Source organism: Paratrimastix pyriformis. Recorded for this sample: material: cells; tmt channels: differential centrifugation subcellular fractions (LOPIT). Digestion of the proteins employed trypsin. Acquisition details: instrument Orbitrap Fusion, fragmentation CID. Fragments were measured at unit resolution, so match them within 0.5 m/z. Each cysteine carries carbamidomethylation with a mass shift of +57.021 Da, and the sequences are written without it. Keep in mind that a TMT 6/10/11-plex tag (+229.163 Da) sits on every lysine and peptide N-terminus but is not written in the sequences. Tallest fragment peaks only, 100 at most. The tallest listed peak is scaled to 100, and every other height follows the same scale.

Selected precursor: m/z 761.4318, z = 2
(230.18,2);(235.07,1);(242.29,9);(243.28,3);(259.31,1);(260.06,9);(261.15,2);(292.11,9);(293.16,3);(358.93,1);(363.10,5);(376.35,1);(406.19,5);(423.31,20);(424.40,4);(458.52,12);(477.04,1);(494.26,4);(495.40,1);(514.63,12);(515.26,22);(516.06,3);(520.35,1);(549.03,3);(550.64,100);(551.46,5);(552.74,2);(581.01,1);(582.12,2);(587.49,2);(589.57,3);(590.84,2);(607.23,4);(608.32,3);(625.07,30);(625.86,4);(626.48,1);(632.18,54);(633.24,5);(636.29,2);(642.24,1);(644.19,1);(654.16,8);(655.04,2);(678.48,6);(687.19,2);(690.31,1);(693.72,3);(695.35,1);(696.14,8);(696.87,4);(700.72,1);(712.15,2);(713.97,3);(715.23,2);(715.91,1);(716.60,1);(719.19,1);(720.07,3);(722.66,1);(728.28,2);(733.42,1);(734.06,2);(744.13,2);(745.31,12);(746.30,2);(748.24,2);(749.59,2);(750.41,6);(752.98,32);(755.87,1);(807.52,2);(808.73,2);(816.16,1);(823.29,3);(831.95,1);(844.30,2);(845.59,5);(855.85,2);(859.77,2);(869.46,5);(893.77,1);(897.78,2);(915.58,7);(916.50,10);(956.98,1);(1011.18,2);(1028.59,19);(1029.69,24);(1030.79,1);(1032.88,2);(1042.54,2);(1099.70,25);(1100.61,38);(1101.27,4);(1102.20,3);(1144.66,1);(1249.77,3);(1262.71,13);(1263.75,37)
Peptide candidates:
- LMLQEALAYQL (0.99)
Modifications: only the fixed ones | Chemical formula: C67[13C]4H117N14[15N]O19S | Calculated monoisotopic mass: 1520.8475 Da | Precursor mass error: +1.0 ppm | Bond coverage: 5 of 10 | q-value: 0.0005 | Source protein: Highly reducing polyketide synthase sdnO (PAPYR_8743, A0ABQ8UFG9) | Protein positions: 3416-3426 | Species: Paratrimastix pyriformis | Observed mass: 1520.849 Da | Stretches of unproven order: L1-E5, Q10-L11
Assignments:
1099.70	b(8)
423.31	y(3)
1028.59	b(7)
1262.71	b(9)
260.06	y(2)
242.29	y(2)-H2O
915.58	b(6)
678.48	y(6)
406.19	y(3)-NH3
494.26	y(4)
424.40	y(3) isotope
495.40	y(4) isotope